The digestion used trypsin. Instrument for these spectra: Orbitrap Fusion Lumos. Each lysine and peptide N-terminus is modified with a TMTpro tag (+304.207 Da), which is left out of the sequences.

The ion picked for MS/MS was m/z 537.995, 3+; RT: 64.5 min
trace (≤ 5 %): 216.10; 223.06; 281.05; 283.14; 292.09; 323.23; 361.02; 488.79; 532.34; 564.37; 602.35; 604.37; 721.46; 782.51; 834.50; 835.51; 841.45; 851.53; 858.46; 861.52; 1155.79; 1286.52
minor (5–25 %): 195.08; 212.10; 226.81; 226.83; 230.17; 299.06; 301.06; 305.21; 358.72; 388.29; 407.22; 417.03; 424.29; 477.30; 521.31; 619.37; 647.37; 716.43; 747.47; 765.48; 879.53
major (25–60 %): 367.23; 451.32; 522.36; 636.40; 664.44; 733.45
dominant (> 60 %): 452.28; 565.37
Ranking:
  FIVTNPNAK | 0.99
Calculated monoisotopic mass: 1610.9641 Da | Explained intensity: 74% | Bond coverage: 8 of 8 | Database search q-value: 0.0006 | Observed mass: 1610.963 Da | Order not shown by the fragments: none
Ion assignments:
mz,ion
451.32,y1
522.36,y2
636.40,y3
733.45,y4
367.23,y4^2
452.28,b1
565.37,b2
664.44,b3
765.48,b4
879.53,b5
619.37,y3-NH3
716.43,y4-NH3
358.72,y4-NH3^2
747.47,b4-H2O
861.52,b5-H2O
424.29,a1
851.53,a5
212.10,NP internal
216.10,TN internal
283.14,PNA internal
305.21,tag ion